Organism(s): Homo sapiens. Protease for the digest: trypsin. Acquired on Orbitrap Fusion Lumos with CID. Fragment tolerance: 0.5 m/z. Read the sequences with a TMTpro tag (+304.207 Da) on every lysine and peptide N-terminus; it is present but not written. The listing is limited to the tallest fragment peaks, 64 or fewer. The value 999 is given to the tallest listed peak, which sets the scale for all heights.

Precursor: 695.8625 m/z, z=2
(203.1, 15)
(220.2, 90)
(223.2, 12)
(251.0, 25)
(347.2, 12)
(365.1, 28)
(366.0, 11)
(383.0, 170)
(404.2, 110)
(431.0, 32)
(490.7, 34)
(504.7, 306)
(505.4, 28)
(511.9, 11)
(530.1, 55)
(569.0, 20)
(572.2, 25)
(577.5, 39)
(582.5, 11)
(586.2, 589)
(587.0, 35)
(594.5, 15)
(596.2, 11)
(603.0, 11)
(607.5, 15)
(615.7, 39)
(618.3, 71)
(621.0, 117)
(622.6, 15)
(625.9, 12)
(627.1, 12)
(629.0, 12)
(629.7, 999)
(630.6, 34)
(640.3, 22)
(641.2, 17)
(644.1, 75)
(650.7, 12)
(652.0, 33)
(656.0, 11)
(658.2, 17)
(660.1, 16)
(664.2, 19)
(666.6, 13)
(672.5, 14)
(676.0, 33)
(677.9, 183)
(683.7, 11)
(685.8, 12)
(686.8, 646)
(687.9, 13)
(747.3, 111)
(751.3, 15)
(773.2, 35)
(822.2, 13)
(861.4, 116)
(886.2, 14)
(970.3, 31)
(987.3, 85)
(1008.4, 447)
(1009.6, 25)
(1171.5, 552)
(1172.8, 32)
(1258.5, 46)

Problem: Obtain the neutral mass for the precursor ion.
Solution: From (m/z − 1.00728) × 2 we get 1389.710 Da.

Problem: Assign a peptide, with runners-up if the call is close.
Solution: VTLENFYSN
Estimated probability: 0.99

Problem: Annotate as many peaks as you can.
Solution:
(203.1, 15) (unknown)
(220.2, 90) (unknown)
(223.2, 12) (unknown)
(251.0, 25) (unknown)
(347.2, 12) (unknown)
(365.1, 28) (y(3)-H2O)
(366.0, 11) (unknown)
(383.0, 170) (y(3))
(404.2, 110) (b(1))
(431.0, 32) (unknown)
(490.7, 34) (unknown)
(504.7, 306) (unknown)
(505.4, 28) (unknown)
(511.9, 11) (unknown)
(530.1, 55) (y(4))
(569.0, 20) (unknown)
(572.2, 25) (unknown)
(577.5, 39) (unknown)
(582.5, 11) (unknown)
(586.2, 589) (unknown)
(587.0, 35) (unknown)
(594.5, 15) (unknown)
(596.2, 11) (unknown)
(603.0, 11) (unknown)
(607.5, 15) (unknown)
(615.7, 39) (unknown)
(618.3, 71) (b(3))
(621.0, 117) (unknown)
(622.6, 15) (unknown)
(625.9, 12) (unknown)
(627.1, 12) (unknown)
(629.0, 12) (unknown)
(629.7, 999) (unknown)
(630.6, 34) (unknown)
(640.3, 22) (unknown)
(641.2, 17) (unknown)
(644.1, 75) (y(5))
(650.7, 12) (unknown)
(652.0, 33) (unknown)
(656.0, 11) (unknown)
(658.2, 17) (unknown)
(660.1, 16) (unknown)
(664.2, 19) (unknown)
(666.6, 13) (unknown)
(672.5, 14) (unknown)
(676.0, 33) (unknown)
(677.9, 183) (unknown)
(683.7, 11) (unknown)
(685.8, 12) (unknown)
(686.8, 646) (p-H2O^2+)
(687.9, 13) (unknown)
(747.3, 111) (b(4))
(751.3, 15) (unknown)
(773.2, 35) (y(6))
(822.2, 13) (unknown)
(861.4, 116) (b(5))
(886.2, 14) (unknown)
(970.3, 31) (y(8)-NH3)
(987.3, 85) (y(8))
(1008.4, 447) (b(6))
(1009.6, 25) (b(6) isotope)
(1171.5, 552) (b(7))
(1172.8, 32) (unknown)
(1258.5, 46) (b(8))

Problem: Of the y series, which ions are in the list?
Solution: y3, y4, y5, y6 and y8.

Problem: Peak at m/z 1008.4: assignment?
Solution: m/z 1008.4 is b(6): the first 6 residues (VTLENF), charge 1+.

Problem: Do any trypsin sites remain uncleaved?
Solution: No.

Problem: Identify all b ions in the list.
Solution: b1, b3, b4, b5, b6, b7 and b8.